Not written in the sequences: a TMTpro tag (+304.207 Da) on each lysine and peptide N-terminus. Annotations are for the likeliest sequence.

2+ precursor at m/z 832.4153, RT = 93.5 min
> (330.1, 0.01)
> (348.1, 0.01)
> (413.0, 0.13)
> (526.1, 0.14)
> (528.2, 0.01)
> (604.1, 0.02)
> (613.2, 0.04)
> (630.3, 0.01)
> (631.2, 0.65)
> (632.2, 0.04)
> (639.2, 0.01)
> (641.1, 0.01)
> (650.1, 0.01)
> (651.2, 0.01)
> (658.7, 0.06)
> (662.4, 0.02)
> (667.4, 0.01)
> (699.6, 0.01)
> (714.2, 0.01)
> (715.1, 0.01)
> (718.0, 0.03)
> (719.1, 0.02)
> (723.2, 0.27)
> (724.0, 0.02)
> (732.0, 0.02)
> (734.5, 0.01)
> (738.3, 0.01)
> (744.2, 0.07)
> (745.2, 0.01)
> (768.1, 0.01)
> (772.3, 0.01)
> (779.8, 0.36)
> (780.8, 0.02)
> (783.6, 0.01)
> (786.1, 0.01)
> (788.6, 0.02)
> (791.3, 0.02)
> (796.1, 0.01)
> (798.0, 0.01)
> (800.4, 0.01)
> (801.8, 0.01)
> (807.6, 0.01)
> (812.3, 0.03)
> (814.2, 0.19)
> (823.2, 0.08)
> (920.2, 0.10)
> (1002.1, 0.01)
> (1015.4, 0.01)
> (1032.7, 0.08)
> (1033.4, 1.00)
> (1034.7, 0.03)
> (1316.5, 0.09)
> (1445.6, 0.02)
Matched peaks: y3 +ELS at 348.1 | y6 +PGE at 631.2 | y7 +L at 744.2 | b5 at 920.2 | b6 +L at 1033.4 | b9 +PGE at 1316.5 | b10 +E at 1445.6 | y6-H2O at 613.2 | parent-H2O²⁺ at 823.2 | y6+i at 632.2 | y7+i at 745.2
Top candidate: DLEEELPGEELS (confidence 0.99)
Chemical formula: C65[13C]7H115N13[15N]2O29 | Monoisotopic mass: 1662.8161 Da | Precursor mass error: -0.0 ppm | Share of listed intensity explained: 54% | Cleavages seen: 4 of 11 | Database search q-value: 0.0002 | Protein: Forkhead box protein P4 (FOXP4, Q8IVH2) | Protein positions: 669-680 | Organism: Homo sapiens | Neutral mass: 1662.816 Da | Residues whose order the peaks leave open: D1-E5, P7-E9, L11-S12

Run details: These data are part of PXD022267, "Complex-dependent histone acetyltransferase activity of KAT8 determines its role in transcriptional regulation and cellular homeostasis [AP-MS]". The sample was prepared from Homo sapiens. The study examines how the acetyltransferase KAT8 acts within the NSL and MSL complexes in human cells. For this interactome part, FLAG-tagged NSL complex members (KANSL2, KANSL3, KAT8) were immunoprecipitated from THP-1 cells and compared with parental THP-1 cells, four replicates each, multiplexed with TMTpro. Sample details: strain: THP-1; material: cells, anti-FLAG immunoprecipitate; treatment: anti-FLAG pull-down; mixed bait: parental, FLAG-KANSL2, FLAG-KANSL3, FLAG-KAT8. The proteins underwent trypsin digestion. Mass spectrometer Orbitrap Fusion Lumos, fragmentation CID. Fragment masses are of low resolution, good to about 0.5 m/z.